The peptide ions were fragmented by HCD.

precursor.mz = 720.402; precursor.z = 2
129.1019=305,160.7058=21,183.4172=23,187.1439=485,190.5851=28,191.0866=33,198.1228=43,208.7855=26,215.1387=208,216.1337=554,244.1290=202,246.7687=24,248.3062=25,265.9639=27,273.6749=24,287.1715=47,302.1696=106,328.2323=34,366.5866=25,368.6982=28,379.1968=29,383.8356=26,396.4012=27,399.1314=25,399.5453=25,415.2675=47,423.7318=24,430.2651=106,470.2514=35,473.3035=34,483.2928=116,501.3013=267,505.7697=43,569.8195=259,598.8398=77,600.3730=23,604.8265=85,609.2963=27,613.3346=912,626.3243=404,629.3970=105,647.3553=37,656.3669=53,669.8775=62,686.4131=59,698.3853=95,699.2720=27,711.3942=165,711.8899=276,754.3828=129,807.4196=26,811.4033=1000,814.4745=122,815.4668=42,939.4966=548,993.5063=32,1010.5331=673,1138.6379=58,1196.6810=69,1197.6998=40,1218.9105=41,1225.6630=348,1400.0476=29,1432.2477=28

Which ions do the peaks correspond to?
244.1290 y2+ +PQ
626.3243 y5+ +PRE
754.3828 y6+ +Q
811.4033 y7+ +G
939.4966 y8+ +K
470.2514 y8++
1010.5331 y9+ +A
505.7697 y9++
1138.6379 y10+ +K
569.8195 y10++
1225.6630 y11+ +S
613.3346 y11++
669.8775 y12++ +I
215.1387 b2+ +TI
302.1696 b3+ +S
430.2651 b4+ +K
501.3013 b5+ +A
629.3970 b6+ +K
686.4131 b7+ +G
814.4745 b8+ +Q
1196.6810 b11+ +PRE
598.8398 b11++
609.2963 y5-NH3+
993.5063 y9-NH3+
604.8265 y11-NH3++
483.2928 b5-H2O+
187.1439 a2+
473.3035 a5+
711.3942 prec-H2O++
711.8899 prec-NH3++
198.1228 int. SK-H2O
216.1337 int. SK
287.1715 int. SKA
328.2323 int. KAK
415.2675 int. SKAK

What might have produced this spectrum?
TISKAKGQPREPQ
Probability correct: 0.99

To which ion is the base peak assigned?
The identity of the m/z 811.4033 peak is y7+: the last 7 residues (GQPREPQ), charge 1+.

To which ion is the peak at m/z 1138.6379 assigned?
m/z 1138.6379 is y10+: the last 10 residues (KAKGQPREPQ), charge 1+.

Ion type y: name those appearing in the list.
y2, y5, y6, y7, y8, y9, y10, y11 and y12.

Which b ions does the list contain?
b2, b3, b4, b5, b6, b7, b8 and b11.